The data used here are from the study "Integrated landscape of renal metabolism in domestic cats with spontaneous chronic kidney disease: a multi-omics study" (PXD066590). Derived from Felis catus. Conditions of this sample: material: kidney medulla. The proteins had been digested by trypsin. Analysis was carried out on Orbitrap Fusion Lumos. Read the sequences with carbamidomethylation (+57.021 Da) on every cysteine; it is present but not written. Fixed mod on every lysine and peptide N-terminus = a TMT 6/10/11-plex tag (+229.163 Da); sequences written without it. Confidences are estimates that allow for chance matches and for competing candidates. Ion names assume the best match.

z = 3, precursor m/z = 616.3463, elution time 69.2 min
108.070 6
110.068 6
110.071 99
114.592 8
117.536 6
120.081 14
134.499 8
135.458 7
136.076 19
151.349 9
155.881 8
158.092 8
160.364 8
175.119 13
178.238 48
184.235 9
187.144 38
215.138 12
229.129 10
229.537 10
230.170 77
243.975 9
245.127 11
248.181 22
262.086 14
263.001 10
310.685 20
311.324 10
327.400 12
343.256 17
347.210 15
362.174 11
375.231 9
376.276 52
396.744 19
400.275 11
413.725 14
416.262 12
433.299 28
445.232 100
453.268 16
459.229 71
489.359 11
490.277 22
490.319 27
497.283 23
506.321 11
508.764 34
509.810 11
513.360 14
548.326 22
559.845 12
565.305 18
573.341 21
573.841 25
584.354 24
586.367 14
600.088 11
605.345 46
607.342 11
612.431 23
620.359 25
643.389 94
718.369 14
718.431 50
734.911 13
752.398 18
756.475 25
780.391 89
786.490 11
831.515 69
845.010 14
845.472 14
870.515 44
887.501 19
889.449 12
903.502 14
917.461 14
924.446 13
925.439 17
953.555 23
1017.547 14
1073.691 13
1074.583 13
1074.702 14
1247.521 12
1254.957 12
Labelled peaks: 376.28 = y1 +K, 490.32 = y2 +N, 605.35 = y3 +D, 718.43 = y4 +L, 831.52 = y5 +L, 416.26 = y5^2, 343.26 = b1 +I, 506.32 = b2 +Y, 620.36 = b3 +N, 780.39 = b4 +C, 459.23 = b5^2 +H, 508.76 = b6^2 +V, 565.31 = b7^2 +L, 752.40 = a4, 110.07 = H immonium, 136.08 = Y immonium, 230.17 = cleaved tag
Best hit: IYNCHVLLDNK
Probability: 99%
PTMs: only the fixed ones
Chemical formula: C77[13C]8H137N19[15N]2O22S
Calculated mass: 1846.0177 Da
Mass error: -0.3 ppm
Explained intensity: 37%
From protein: CN hydrolase domain-containing protein (NIT1, A0ABI7YBL3)
Position in protein: 143-153